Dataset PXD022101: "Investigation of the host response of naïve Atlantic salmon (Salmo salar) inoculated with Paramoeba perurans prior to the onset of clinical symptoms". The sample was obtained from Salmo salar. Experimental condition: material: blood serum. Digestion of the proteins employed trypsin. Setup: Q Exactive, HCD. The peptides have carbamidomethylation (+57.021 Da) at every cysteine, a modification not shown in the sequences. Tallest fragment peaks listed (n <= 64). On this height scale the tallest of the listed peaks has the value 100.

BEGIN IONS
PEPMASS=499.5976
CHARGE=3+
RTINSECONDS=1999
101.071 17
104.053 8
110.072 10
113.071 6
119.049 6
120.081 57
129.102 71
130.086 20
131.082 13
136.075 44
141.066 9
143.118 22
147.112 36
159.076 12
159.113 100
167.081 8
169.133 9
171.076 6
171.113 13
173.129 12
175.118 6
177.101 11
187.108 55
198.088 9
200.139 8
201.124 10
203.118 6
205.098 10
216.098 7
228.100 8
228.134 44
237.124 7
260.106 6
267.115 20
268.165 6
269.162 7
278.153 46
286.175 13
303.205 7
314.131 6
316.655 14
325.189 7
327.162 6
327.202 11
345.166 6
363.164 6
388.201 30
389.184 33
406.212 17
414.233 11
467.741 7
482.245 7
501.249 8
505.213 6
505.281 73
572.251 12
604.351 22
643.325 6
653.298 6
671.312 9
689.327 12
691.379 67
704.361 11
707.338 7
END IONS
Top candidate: VSTGFGTGVSVVQMK
Conf.: 99%
Other candidates: none found
Modifications: none | Formula: C65H109N17O21S | Calculated monoisotopic mass: 1495.7705 Da | Explained intensity: 73% | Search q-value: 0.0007 | Precursor neutral mass: 1495.771 Da | Residues the ladder does not order: V1-S2, T3-G8
Assignments: 101.071 = imm. Q | 104.053 = imm. M | 120.081 = imm. F | 129.102 = y1-H2O+ | 130.086 = y1-NH3+ | 131.082 = int TG-CO | 141.066 = int TG-H2O | 147.112 = y1+ | 159.076 = int TG | 159.113 = a2+ | 177.101 = int GF-CO | 187.108 = b2+ | 198.088 = int GTG-H2O | 200.139 = int VQ-CO | 205.098 = int GF | 216.098 = int GTG | 228.134 = int VQ | 260.106 = int QM | 268.165 = int VSV-H2O | 278.153 = y2+ | 286.175 = int VSV | 327.162 = b4-H2O+ | 327.202 = int VVQ | 363.164 = int TGFG | 388.201 = y3-H2O+ | 389.184 = y3-NH3+ | 406.212 = y3+ | 414.233 = int SVVQ | 505.281 = y4+ | 604.351 = y5+ | 689.327 = b8-H2O+ | 691.379 = y6+ | 707.338 = b8+